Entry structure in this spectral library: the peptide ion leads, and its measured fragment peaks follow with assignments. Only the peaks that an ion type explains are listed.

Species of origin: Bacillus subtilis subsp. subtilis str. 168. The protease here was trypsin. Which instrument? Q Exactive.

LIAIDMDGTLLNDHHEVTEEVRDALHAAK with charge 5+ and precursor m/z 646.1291
(104.053 79) <imm. M>
(110.072 213) <imm. H>
(129.102 107) <y(1)-18>
(130.086 50) <y(1)-17>
(147.113 102) <y(1)>
(157.134 833) <internal IA-28>
(185.129 249) <internal IA>
(199.181 999) <a(2)>
(201.123 50) <y(2)-17>
(218.150 105) <y(2)>
(219.080 161) <internal DM-28>
(227.175 349) <b(2)>
(229.118 74) <internal ID>
(247.075 76) <internal DM>
(289.187 110) <y(3)>
(298.213 163) <b(3)>
(300.156 255) <internal AID>
(362.103 46) <internal DMD>
(691.008 45) <y(18)^3>
(939.454 65) <y(25)^3>
(980.565 77) <y(9)>
(1092.546 46) <y(19)^2>
(1567.807 49) <y(14)>
(1841.925 122) <y(16)>
(2070.997 151) <y(18)>
(2184.078 207) <y(19)>
(2297.167 143) <y(20)>
(2398.192 48) <y(21)>
(2437.205 56) <y(22)-18>
(2455.238 200) <y(22)>
(2552.245 72) <y(23)-18>
(2570.259 208) <y(23)>
(2701.289 117) <y(24)>
(2798.313 203) <y(25)-18>
(2816.320 160) <y(25)>
Reliability: 99%